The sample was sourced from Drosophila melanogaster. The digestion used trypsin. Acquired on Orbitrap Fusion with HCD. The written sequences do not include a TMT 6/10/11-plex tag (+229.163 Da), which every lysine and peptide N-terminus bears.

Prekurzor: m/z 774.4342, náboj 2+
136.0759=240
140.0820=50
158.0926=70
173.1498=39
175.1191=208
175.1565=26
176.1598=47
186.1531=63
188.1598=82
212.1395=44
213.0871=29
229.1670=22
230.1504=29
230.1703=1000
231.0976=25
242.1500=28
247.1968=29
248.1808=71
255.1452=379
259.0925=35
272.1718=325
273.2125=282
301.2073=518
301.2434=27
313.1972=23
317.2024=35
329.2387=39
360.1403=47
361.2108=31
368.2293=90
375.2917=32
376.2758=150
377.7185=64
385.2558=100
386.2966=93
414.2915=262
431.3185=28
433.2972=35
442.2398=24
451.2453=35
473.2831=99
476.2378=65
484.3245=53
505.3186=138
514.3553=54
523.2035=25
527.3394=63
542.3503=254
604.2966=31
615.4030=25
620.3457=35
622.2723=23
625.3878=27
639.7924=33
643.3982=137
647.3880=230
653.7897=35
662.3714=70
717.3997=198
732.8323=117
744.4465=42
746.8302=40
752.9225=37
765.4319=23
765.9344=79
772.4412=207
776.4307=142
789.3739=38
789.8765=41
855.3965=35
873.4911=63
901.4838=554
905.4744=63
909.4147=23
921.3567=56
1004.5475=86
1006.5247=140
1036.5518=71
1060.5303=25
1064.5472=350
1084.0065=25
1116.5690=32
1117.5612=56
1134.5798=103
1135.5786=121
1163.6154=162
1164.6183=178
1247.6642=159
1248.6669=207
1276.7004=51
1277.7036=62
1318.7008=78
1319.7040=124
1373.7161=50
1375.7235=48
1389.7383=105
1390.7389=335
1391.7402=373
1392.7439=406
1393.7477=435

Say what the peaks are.
m/z 175.1191: y1
m/z 272.1718: y2
m/z 385.2558: y3
m/z 484.3245: y4
m/z 647.3880: y5
m/z 776.4307: y6
m/z 905.4744: y7
m/z 1006.5247: y8
m/z 1134.5798: y9
m/z 1247.6642: y10
m/z 301.2073: b1
m/z 414.2915: b2
m/z 542.3503: b3
m/z 643.3982: b4
m/z 772.4412: b5
m/z 901.4838: b6
m/z 1064.5472: b7
m/z 1163.6154: b8
m/z 1276.7004: b9
m/z 158.0926: y1-NH3
m/z 255.1452: y2-NH3
m/z 368.2293: y3-NH3
m/z 1116.5690: y9-H2O
m/z 1117.5612: y9-NH3
m/z 625.3878: b4-H2O
m/z 273.2125: a1
m/z 386.2966: a2
m/z 514.3553: a3
m/z 615.4030: a4
m/z 744.4465: a5
m/z 873.4911: a6
m/z 1036.5518: a7
m/z 765.4319: prec-H2O^2
m/z 213.0871: int TE-H2O
m/z 231.0976: int TE
m/z 242.1500: int LQ
m/z 259.0925: int EE
m/z 360.1403: int TEE
m/z 523.2035: int TEEY
m/z 136.0759: Y immonium
m/z 230.1703: tag ion
m/z 1135.5786: y9 isotope
m/z 1164.6183: b8 isotope
m/z 1248.6669: y10 isotope
m/z 1277.7036: b9 isotope

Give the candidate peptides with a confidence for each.
ALQTEEYVLPR
Match probability: 0.99
Not ruled out: none

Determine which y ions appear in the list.
y1, y2, y3, y4, y5, y6, y7, y8, y9 and y10.